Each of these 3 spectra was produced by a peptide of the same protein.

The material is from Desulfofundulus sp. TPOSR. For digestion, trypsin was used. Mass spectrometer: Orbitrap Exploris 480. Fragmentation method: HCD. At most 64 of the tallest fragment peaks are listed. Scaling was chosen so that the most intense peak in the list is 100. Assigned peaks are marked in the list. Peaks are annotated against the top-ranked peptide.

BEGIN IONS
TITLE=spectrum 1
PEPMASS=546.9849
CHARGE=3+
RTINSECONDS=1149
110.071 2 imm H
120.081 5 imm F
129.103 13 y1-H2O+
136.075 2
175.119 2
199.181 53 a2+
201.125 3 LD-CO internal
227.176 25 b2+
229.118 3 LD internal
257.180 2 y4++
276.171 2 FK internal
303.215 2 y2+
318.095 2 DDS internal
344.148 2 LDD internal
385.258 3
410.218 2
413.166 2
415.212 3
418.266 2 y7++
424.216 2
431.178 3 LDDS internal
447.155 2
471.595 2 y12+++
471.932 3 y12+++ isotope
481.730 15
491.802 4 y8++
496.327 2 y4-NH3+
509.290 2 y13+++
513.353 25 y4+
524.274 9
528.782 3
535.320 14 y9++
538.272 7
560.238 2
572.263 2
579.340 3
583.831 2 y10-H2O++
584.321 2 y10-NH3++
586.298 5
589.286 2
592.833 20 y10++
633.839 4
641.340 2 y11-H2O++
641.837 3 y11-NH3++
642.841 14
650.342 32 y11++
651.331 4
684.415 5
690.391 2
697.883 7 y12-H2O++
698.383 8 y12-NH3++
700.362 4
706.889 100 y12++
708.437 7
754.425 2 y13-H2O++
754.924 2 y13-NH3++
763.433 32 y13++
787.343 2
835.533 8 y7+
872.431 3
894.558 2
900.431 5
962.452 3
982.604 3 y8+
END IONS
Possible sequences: {"ILLDDSFKGHPLRK": "99%"}

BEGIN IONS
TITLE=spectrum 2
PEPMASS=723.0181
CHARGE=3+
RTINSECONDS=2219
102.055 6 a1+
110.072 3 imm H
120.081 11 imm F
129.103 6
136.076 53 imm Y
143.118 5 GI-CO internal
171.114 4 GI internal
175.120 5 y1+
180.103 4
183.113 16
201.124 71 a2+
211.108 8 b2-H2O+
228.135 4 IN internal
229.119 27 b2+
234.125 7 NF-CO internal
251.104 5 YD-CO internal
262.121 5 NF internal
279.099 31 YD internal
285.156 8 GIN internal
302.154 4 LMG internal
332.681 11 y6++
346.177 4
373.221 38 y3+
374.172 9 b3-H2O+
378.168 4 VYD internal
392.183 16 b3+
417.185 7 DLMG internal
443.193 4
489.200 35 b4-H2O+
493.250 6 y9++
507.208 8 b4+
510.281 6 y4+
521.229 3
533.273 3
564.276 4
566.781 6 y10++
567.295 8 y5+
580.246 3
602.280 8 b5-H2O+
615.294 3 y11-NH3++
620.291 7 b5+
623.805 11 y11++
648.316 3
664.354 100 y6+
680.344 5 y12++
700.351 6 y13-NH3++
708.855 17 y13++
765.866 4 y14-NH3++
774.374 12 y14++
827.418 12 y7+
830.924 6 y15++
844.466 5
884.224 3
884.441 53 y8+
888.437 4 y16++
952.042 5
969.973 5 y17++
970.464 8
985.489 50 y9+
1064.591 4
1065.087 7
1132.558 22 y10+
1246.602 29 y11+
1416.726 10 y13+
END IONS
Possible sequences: {"EVYDLMGINFTGYPGHPTR": "99%"}

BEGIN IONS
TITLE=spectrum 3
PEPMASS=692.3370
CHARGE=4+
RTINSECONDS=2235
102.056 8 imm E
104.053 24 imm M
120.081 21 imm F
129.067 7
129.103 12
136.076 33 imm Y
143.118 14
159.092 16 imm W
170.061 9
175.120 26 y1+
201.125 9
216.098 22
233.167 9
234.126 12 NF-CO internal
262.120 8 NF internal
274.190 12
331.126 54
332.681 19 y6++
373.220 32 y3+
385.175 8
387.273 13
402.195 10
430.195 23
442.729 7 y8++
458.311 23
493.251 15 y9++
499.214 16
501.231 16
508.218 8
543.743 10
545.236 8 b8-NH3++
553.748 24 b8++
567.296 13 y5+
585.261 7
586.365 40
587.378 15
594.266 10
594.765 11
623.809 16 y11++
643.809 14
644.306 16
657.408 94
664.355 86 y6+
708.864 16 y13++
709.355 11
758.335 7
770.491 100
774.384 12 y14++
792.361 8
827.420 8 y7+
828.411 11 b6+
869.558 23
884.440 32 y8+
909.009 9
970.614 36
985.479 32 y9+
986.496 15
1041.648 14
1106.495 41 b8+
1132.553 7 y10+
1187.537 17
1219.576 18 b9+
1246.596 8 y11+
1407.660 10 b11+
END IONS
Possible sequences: {"WQEREVYDLMGINFTGYPGHPTR": "99%"}
Probable co-eluting peptide: TNDVAGDGTTTATVLAQAIVR (3+, m/z 692.03): b2+ 216.098, y2+ 274.190, b3+ 331.126, y3+ 387.273, b4+ 430.195, y4+ 458.311, b5+ 501.231, y5+ 586.365, y6+ 657.408, y7+ 770.491, y8+ 869.558, y9+ 970.614, y10+ 1041.648

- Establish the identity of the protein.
  NADH-quinone oxidoreductase subunit C (SAMN02745219_02981, A0A1M6KVJ9, Desulfofundulus thermosubterraneus).

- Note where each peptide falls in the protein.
  WQEREVYDLMGINFTGYPGHPTR (107-129), EVYDLMGINFTGYPGHPTR (111-129), ILLDDSFKGHPLRK (130-143).

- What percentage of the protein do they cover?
  They cover 24% of the protein, 37 of its 152 residues.